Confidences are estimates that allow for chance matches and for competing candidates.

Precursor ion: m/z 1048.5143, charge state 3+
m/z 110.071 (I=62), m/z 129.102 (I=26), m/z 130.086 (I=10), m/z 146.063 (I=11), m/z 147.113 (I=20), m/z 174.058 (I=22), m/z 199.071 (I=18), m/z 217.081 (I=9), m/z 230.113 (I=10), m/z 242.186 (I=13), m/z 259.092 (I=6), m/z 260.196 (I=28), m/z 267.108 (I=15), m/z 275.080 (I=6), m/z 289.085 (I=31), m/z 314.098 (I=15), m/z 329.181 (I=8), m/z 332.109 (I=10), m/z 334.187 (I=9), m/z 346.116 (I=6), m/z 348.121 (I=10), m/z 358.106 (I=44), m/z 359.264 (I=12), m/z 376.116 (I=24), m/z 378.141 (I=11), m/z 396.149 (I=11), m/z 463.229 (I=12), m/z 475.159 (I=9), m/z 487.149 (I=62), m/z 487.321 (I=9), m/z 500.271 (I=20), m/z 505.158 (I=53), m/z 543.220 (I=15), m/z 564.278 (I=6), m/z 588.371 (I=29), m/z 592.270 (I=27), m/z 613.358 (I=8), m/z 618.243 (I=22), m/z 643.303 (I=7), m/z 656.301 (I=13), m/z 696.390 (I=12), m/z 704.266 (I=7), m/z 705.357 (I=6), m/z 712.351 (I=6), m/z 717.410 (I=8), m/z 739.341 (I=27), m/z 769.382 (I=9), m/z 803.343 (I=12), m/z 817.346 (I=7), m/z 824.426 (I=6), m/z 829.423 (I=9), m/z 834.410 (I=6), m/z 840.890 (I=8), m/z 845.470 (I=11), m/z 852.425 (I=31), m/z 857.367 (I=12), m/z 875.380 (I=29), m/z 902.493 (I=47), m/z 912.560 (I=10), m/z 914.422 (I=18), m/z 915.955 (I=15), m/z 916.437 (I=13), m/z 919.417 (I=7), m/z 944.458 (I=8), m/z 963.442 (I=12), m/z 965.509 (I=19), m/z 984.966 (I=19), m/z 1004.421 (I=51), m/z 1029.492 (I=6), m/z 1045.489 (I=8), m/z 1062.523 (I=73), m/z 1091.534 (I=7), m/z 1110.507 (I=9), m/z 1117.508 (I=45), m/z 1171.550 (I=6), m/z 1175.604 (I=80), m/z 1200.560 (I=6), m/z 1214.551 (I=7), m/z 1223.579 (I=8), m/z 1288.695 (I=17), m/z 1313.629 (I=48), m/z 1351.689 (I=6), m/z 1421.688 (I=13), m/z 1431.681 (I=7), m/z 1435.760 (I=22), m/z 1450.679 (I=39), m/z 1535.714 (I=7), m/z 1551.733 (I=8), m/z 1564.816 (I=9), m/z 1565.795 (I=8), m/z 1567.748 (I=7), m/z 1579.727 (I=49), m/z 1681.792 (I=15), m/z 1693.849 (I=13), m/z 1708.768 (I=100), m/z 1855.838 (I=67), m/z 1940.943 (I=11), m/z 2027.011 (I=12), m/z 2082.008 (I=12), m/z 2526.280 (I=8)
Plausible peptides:
1) [+42.0106]-MDSELKEEIPVHEEFILC[+57.0215]GGAETQVLK, probability 99%
Modified residues: acetylation on the N-terminus and carbamidomethylation on C18
Calculated monoisotopic mass: 3142.5203 Da
Share of listed intensity explained: 81%
Backbone bonds with an ion: 24 of 26
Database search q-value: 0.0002
Neutral mass: 3142.521 Da
Annotated peaks: y(1)+ 147.113 | y(2)+ 260.196 | y(3)+ 359.264 | y(4)+ 487.321 | y(5)+ 588.371 | y(6)+ 717.410 | y(8)+ 845.470 | y(9)+ 902.493 | y(10)+ 1062.523 | y(11)+ 1175.604 | y(12)+ 1288.695 | y(13)+ 1435.760 | y(15)+ 1693.849 | y(16)++ 915.955 | y(18)+ 2027.011 | y(22)+ 2526.280 | b(1)+ 174.058 | b(2)+ 289.085 | b(3)+ 376.116 | b(4)+ 505.158 | b(5)+ 618.243 | b(7)+ 875.380 | b(8)+ 1004.421 | b(9)+ 1117.508 | b(10)+ 1214.551 | b(11)+ 1313.629 | b(12)+ 1450.679 | b(13)+ 1579.727 | b(14)+ 1708.768 | b(15)+ 1855.838 | b(16)++ 984.966 | b(17)+ 2082.008 | y(1)-H2O+ 129.102 | y(1)-NH3+ 130.086 | y(2)-H2O+ 242.186 | y(10)-NH3+ 1045.489 | b(3)-H2O+ 358.106 | b(4)-H2O+ 487.149 | b(7)-H2O+ 857.367 | b(15)-H2O++ 919.417 | a(1)+ 146.063 | a(3)+ 348.121 | a(13)+ 1551.733 | SE-H2O internal 199.071 | SE internal 217.081 | TQ internal 230.113 | EE internal 259.092 | HE internal 267.108 | C[+57.0215]GG internal 275.080 | DSE-H2O internal 314.098 | TQV internal 329.181 | DSE internal 332.109 | PVH internal 334.187 | C[+57.0215]GGA internal 346.116 | HEE-H2O internal 378.141 | HEE internal 396.149 | PVHE internal 463.229 | ELKE internal 500.271 | HEEF internal 543.220 | PVHEE internal 592.270 | PVHEEF internal 739.341 | imm. H 110.071

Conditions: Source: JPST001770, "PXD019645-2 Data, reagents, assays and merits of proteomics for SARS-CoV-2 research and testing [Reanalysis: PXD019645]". Digested with trypsin. Instrument used: Orbitrap Fusion Lumos.